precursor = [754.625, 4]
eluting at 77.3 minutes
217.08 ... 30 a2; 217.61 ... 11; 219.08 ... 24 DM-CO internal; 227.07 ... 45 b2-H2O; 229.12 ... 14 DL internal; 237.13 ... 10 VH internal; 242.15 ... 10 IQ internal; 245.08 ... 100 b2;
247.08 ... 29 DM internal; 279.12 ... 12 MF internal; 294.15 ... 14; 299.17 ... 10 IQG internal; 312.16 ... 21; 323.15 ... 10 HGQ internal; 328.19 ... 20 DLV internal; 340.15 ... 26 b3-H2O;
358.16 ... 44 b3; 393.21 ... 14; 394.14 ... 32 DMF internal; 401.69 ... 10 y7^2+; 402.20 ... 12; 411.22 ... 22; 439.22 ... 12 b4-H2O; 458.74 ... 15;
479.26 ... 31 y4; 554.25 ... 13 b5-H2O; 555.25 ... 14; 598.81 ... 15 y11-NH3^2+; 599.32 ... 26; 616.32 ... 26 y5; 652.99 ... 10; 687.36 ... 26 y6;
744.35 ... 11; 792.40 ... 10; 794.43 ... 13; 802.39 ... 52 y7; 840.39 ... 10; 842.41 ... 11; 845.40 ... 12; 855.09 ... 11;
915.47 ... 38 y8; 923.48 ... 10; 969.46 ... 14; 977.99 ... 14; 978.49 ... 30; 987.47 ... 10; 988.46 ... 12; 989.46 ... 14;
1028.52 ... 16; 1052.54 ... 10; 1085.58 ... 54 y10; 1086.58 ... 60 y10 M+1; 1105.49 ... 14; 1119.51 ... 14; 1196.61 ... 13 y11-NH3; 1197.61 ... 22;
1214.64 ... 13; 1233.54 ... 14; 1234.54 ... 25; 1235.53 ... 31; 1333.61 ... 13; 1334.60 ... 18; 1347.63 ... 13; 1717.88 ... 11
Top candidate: EDLVDMFIVHTMEEIQGLIDAHGQFK (0.90)
Mods: none | Theoretical neutral mass: 3014.4518 Da | Backbone bonds with an ion: 8 of 25 | Order not fixed by the main ion series: E1-D2, V4-Q16, G17-L18, G23-K26

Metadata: Digestion protease: trypsin. Note that the instrument was Q Exactive HF.